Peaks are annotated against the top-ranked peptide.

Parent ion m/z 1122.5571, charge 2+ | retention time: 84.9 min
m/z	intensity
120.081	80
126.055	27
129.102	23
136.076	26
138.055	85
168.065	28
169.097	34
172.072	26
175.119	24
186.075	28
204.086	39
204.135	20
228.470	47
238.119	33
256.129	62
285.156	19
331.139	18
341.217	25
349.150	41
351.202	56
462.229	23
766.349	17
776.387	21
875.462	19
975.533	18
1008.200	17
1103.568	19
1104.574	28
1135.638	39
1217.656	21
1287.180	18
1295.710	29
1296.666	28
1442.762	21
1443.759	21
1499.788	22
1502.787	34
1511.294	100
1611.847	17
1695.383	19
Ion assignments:
  175.119 y1
  462.229 y4
  776.387 y7
  875.462 y8
  1103.568 y10
  172.072 b2
  285.156 b3
Putative peptide: NGLACLACGPQLEVVNSITGER [0.90]
Precursor mass error: -1.9 ppm | Share of listed intensity explained: 12% | Bonds covered: 7 of 21 | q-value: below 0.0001 | Protein match: Protein ELYS (AHCTF1, Q8WYP5) | Position in protein: 43-64 | Measured neutral mass: 2243.100 Da | Order taken from the database: N1-G2, A4-L12, E13-V14, N16-I18, T19-E21

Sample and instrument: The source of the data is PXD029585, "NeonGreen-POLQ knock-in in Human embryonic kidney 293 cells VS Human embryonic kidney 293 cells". Organism: Homo sapiens. Proteins were subjected to digestion with trypsin. Note that the data were acquired on Orbitrap Exploris 480 with HCD fragmentation.